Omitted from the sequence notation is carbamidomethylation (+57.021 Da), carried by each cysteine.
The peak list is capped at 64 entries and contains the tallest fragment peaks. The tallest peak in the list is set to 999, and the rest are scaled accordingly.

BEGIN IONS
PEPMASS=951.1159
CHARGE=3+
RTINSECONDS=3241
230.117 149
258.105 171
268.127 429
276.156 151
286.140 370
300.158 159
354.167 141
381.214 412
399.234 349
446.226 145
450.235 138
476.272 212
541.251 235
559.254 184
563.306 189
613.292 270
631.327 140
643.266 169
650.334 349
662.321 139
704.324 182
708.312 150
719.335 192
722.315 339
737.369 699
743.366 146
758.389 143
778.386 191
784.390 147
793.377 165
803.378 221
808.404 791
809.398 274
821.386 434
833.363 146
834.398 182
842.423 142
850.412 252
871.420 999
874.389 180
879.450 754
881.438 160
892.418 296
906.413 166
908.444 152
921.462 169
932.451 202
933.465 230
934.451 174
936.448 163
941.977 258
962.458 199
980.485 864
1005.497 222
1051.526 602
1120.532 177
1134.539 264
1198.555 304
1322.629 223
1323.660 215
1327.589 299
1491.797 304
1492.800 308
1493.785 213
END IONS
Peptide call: (+27.99)-EKLCYVALDFEQEM(+15.99)ATAASSSSLEK [50%]; or EK(+27.99)LCYVALDFEQEM(+15.99)ATAASSSSLEK [35%]
Measured neutral mass: 2850.326 Da
Peak assignments for the first candidate:
268.127  b2-H2O
276.156  y2
286.140  b2
381.214  b3-H2O
476.272  y4
541.251  b4-H2O
559.254  b4
563.306  y5
650.334  y6
719.335  y14-H2O^2+
722.315  b5
737.369  y7
803.378  b6-H2O
808.404  y8
821.386  b6
879.450  y9
892.418  b7
980.485  y10
1005.497  b8
1051.526  y11
1120.532  b9
1198.555  y12
1327.589  y13

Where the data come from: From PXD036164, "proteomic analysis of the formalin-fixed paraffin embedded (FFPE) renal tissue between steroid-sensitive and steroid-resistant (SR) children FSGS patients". The sample was obtained from Homo sapiens. Sample details: material: kidney biopsy, formalin-fixed paraffin-embedded; clinical group: focal segmental glomerulosclerosis (children). Protein digestion was performed with trypsin. Instrument: Q Exactive HF; fragmentation: HCD.